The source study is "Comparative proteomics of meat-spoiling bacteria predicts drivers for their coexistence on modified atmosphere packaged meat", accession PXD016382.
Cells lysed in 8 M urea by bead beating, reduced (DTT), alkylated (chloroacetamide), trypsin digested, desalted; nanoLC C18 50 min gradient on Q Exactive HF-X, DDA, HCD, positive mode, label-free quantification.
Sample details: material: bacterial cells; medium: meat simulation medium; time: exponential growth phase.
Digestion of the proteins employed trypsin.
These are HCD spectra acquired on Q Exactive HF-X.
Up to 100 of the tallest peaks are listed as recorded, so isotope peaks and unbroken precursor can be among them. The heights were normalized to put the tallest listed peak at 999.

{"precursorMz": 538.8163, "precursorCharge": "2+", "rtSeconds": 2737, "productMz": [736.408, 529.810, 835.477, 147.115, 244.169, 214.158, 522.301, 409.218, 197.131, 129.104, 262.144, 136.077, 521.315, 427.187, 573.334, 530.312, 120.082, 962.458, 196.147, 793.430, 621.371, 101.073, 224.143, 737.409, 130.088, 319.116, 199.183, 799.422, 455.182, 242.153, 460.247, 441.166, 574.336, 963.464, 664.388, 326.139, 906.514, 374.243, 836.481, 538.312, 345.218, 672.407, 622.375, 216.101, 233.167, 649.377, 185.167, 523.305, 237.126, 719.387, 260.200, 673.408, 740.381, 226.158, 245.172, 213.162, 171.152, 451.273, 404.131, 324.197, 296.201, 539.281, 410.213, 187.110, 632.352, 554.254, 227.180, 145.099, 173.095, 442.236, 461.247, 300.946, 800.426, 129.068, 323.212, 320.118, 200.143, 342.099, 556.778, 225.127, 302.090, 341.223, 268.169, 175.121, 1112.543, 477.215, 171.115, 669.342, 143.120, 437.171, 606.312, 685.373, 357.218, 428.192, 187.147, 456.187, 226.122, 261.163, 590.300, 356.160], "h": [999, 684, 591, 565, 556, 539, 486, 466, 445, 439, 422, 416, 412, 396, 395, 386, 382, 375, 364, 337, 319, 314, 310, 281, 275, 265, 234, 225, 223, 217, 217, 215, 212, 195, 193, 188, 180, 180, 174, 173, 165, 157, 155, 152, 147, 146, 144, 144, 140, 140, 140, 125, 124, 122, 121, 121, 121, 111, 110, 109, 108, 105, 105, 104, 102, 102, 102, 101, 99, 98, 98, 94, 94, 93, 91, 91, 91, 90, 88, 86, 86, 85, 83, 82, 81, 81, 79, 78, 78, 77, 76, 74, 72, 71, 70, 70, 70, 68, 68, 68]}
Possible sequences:
  QLVSQFNLK | secure
PTMs: none
Calculated monoisotopic mass: 1075.6026 Da
Matched intensity: 40%
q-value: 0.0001
Protein match: LacI family DNA-binding transcriptional regulator (C122C_0556, A0A9Q3SY23)
Residues whose order the peaks leave open: Q1-L2
Fragment matches: a1 = 101.07 | Imm-F = 120.08 | y1-H2O = 129.10 | y1-NH3 = 130.09 | y1 = 147.12 | a2 = 214.16 | b2-H2O = 224.14 | b2-NH3 = 225.13 | b2 = 242.15 | y2 = 260.20 | y4++ = 261.16 | b3-H2O = 323.21 | b3-NH3 = 324.20 | b3 = 341.22 | y3-NH3 = 357.22 | y3 = 374.24 | internal SQFN = 477.22 | y4 = 521.32 | parent-H2O++ = 529.81 | parent-H2O++ iso1 = 530.31 | y5-NH3 = 632.35 | y5 = 649.38 | b6-H2O = 685.37 | y6-NH3 = 719.39 | y6 = 736.41 | y6 iso1 = 737.41 | b7-H2O = 799.42 | b7-H2O iso1 = 800.43 | y7 = 835.48 | y7 iso1 = 836.48
Probable second peptide in the scan: ATIENVLYR/2 at m/z 539.81, with b2 = 173.10 | y1 = 175.12 | y3 = 451.27 | y5 = 664.39 | y6 = 793.43 | y7 = 906.51